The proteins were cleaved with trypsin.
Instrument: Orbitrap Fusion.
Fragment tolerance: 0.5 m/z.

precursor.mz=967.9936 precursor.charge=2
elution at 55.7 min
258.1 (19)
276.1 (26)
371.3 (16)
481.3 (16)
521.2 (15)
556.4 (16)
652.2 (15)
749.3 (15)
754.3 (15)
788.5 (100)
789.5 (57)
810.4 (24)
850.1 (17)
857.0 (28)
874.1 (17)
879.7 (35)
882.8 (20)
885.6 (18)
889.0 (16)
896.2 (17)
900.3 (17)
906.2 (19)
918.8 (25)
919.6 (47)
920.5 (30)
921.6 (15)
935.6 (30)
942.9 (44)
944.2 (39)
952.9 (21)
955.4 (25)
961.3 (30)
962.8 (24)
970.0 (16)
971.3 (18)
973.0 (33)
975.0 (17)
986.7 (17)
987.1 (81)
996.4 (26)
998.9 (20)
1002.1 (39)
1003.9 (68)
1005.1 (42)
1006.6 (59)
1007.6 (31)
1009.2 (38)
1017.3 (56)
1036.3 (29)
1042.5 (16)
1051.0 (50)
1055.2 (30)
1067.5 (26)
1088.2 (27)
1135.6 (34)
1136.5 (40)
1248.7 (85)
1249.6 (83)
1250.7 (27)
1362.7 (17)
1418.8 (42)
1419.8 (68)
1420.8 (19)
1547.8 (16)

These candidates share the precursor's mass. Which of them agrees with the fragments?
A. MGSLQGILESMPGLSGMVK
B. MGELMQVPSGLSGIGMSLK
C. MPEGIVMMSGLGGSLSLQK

Selected: A, MGSLQGILESMPGLSGMVK.

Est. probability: 99%
Annotation:
521.2	y5
788.5	y8
919.6	y9
1006.6	y10
1135.6	y11
1248.7	y12
1418.8	y14
874.1	y17++
276.1	b3
258.1	b3-H2O
371.3	b4-H2O
556.4	b6-H2O
789.5	y8 isotope
920.5	y9 isotope
1007.6	y10 isotope
1249.6	y12 isotope